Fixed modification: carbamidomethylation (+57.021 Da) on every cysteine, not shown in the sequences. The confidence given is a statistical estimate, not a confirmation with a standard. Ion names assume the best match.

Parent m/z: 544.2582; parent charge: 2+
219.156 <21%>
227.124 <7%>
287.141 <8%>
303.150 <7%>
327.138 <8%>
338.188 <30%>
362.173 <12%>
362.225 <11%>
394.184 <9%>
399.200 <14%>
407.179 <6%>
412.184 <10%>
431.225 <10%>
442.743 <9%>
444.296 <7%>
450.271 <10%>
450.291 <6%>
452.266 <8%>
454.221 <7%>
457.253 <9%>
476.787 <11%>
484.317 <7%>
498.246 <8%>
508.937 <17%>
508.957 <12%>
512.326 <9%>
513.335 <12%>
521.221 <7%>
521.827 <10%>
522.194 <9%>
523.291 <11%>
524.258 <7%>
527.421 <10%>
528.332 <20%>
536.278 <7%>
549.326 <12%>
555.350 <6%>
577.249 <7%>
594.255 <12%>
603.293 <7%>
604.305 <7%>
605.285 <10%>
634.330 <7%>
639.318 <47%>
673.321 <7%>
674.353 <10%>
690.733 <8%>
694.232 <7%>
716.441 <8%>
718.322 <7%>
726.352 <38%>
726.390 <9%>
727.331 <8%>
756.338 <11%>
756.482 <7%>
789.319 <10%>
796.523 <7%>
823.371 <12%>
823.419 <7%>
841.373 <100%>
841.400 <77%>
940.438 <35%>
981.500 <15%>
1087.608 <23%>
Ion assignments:
338.188 y2+
639.318 y5+
726.352 y6+
841.373 y7+
940.438 y8+
362.173 b3+
823.371 y7-H2O+
412.184 y7-H2O++
Best candidate: FVDSSVDYR, 99%
Mods: none
Elemental formula: C48H70N12O17
Monoisotopic mass: 1086.4982 Da
Cleavages seen: 5 of 8
Observed mass: 1086.502 Da
Residues the ladder does not order: S5-D7, Y8-R9

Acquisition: The material is from Arabidopsis thaliana. Recorded for this sample: material: seedlings; time: 10 days; extract: anti-GFP immunoprecipitation. Enzyme: trypsin. Fragmentation was carried out by CID, with timsTOF Pro as the instrument.